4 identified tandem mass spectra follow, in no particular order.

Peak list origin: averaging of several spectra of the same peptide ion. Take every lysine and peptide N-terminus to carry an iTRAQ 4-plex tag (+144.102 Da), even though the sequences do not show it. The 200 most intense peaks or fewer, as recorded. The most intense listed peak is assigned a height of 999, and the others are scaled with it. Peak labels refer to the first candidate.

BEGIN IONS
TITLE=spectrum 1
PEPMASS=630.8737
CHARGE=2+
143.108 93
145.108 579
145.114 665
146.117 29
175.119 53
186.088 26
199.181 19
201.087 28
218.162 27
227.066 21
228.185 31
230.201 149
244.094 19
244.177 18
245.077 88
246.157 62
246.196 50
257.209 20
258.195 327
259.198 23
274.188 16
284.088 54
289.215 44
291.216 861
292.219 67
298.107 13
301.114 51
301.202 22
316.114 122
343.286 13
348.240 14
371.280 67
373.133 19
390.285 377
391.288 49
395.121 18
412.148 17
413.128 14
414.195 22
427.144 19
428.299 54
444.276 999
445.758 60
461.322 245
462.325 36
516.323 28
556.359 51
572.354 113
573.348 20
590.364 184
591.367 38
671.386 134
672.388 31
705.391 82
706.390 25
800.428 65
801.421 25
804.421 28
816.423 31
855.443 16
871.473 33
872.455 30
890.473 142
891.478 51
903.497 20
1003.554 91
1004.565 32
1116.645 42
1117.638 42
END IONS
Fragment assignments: 291.216 -> y1+ +K, 390.285 -> y2+ +V, 461.322 -> y3+ +A, 590.364 -> y4+ +E, 705.391 -> y5+ +D, 890.473 -> y7+ +GQ, 1003.554 -> y8+ +I, 258.195 -> b1+ +I, 371.280 -> b2+ +I, 428.299 -> b3+ +G, 556.359 -> b4+ +Q, 671.386 -> b5+ +D, 800.428 -> b6+ +E, 871.473 -> b7+ +A, 274.188 -> y1-NH3+, 572.354 -> y4-H2O+, 816.423 -> y6-NH3+, 872.455 -> y7-H2O+, 230.201 -> a1+, 343.286 -> a2+, 186.088 -> internal GQ, 201.087 -> internal EA, 227.066 -> internal DE-H2O, 244.094 -> internal QD, 245.077 -> internal DE, 298.107 -> internal DEA-H2O, 301.114 -> internal GQD, 316.114 -> internal DEA, 373.133 -> internal QDE, 414.195 -> internal IGQD, 145.108 -> whole tag, 259.198 -> b1+ isotope, 292.219 -> y1+ isotope, 391.288 -> y2+ isotope, 462.325 -> y3+ isotope, 573.348 -> y4-H2O+ isotope, 591.367 -> y4+ isotope, 672.388 -> b5+ isotope, 706.390 -> y5+ isotope, 801.421 -> b6+ isotope, 891.478 -> y7+ isotope, 1004.565 -> y8+ isotope
Call: IIGQDEAVK [confident, 99%]

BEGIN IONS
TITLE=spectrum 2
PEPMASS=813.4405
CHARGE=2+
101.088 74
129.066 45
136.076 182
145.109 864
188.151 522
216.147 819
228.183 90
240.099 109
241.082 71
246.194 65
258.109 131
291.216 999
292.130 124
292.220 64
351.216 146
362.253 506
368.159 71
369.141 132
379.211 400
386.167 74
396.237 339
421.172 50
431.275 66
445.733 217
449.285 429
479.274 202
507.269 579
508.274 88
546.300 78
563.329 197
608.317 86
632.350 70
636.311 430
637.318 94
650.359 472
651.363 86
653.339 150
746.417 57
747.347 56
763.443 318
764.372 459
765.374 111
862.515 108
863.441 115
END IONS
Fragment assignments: 291.216 -> y1+ +K, 362.253 -> y2+ +A, 449.285 -> y3+ +S, 563.329 -> y4+ +N, 650.359 -> y5+ +S, 763.443 -> y6+ +L, 862.515 -> y7+ +V, 216.147 -> b1+ +A, 379.211 -> b2+ +Y, 507.269 -> b3+ +Q, 636.311 -> b4+ +E, 764.372 -> b5+ +Q, 863.441 -> b6+ +V, 431.275 -> y3-H2O+, 546.300 -> y4-NH3+, 632.350 -> y5-H2O+, 746.417 -> y6-NH3+, 747.347 -> b5-NH3+, 188.151 -> a1+, 351.216 -> a2+, 479.274 -> a3+, 608.317 -> a4+, 240.099 -> internal QE-H2O, 258.109 -> internal QE, 292.130 -> internal YQ, 368.159 -> internal QEQ-H2O, 386.167 -> internal QEQ, 421.172 -> internal YQE, 136.076 -> imm(Y), 145.109 -> whole tag, 292.220 -> y1+ isotope, 508.274 -> b3+ isotope, 637.318 -> b4+ isotope, 651.363 -> y5+ isotope, 765.374 -> b5+ isotope
Call: AYQEQVLSNSAK [confident, 99%]

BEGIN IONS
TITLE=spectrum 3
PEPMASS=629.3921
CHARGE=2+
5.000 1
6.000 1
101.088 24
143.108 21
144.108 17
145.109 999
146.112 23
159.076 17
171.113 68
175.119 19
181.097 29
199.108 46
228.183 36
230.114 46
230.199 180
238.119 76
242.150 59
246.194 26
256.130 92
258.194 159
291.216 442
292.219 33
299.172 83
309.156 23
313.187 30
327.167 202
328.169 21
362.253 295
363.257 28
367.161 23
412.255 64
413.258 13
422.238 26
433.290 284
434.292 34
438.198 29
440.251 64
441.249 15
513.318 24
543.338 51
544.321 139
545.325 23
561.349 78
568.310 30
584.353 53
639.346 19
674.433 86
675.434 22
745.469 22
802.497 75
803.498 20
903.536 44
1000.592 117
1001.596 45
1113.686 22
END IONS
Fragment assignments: 291.216 -> y1+ +K, 362.253 -> y2+ +A, 433.290 -> y3+ +A, 561.349 -> y4+ +Q, 674.433 -> y5+ +L, 745.469 -> y6+ +A, 802.497 -> y7+ +G, 903.536 -> y8+ +T, 1000.592 -> y9+ +P, 258.194 -> b1+ +L, 513.318 -> b4+ +PTG, 584.353 -> b5+ +A, 543.338 -> y4-H2O+, 544.321 -> y4-NH3+, 230.199 -> a1+, 159.076 -> internal TG, 171.113 -> internal PT-CO, 181.097 -> internal PT-H2O, 199.108 -> internal PT, 230.114 -> internal TGA, 238.119 -> internal PTG-H2O, 242.150 -> internal LQ, 256.130 -> internal PTG, 313.187 -> internal ALQ, 327.167 -> internal PTGA, 440.251 -> internal PTGAL, 568.310 -> internal PTGALQ, 145.109 -> whole tag, 146.112 -> whole tag isotope, 292.219 -> y1+ isotope, 328.169 -> internal PTGA isotope, 363.257 -> y2+ isotope, 434.292 -> y3+ isotope, 441.249 -> internal PTGAL isotope, 545.325 -> y4-NH3+ isotope, 675.434 -> y5+ isotope, 803.498 -> y7+ isotope, 1001.596 -> y9+ isotope
Call: LPTGALQAAK [confident, 99%]

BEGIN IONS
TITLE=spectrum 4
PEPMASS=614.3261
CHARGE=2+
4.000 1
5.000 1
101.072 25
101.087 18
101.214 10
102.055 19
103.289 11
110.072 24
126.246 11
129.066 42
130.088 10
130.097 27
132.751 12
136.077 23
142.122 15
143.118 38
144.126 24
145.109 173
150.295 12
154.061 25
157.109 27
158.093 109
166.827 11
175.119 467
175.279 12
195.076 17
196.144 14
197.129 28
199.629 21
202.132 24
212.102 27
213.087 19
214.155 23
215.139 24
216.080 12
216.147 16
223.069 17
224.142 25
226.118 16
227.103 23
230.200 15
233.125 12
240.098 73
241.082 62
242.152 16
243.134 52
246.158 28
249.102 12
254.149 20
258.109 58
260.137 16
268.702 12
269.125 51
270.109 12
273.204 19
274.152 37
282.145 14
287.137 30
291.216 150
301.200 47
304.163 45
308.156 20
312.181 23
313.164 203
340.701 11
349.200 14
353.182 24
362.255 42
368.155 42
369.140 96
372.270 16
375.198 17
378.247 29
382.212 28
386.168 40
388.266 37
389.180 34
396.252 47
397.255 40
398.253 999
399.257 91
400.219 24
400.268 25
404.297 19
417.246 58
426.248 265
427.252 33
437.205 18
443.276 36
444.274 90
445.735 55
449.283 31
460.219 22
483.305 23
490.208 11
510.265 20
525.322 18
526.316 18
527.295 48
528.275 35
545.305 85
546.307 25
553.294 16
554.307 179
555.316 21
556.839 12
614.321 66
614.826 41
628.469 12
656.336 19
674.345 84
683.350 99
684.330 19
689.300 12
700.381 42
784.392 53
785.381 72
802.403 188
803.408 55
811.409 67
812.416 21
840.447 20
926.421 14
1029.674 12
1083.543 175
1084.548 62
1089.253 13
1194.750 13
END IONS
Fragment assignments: 175.119 -> y1+ +R, 304.163 -> y2+ +E, 417.246 -> y3+ +L, 545.305 -> y4+ +Q, 674.345 -> y5+ +E, 802.403 -> y6+ +Q, 313.164 -> b2+ +E[Glu->pyro-Glu]G, 426.248 -> b3+ +I, 554.307 -> b4+ +Q, 683.350 -> b5+ +E, 811.409 -> b6+ +Q, 157.109 -> y1-H2O+, 158.093 -> y1-NH3+, 287.137 -> y2-NH3+, 400.219 -> y3-NH3+, 527.295 -> y4-H2O+, 528.275 -> y4-NH3+, 656.336 -> y5-H2O+, 784.392 -> y6-H2O+, 785.381 -> y6-NH3+, 398.253 -> a3+, 526.316 -> a4+, 614.321 -> precursor++, 214.155 -> internal IQ-CO, 215.139 -> internal LE-CO, 240.098 -> internal QE-H2O, 242.152 -> internal IQ, 243.134 -> internal LE, 258.109 -> internal QE, 368.155 -> internal QEQ-H2O, 386.168 -> internal QEQ, 101.072 -> imm(Q), 102.055 -> imm(E), 145.109 -> whole tag, 399.257 -> a3+ isotope, 427.252 -> b3+ isotope, 546.307 -> y4+ isotope, 555.316 -> b4+ isotope, 614.826 -> precursor++ isotope, 803.408 -> y6+ isotope, 812.416 -> b6+ isotope
Call: E[Glu->pyro-Glu]GIQEQLER [confident, 99%]

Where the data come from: Sampled organism(s): Arabidopsis thaliana. The data were collected using HCD fragmentation.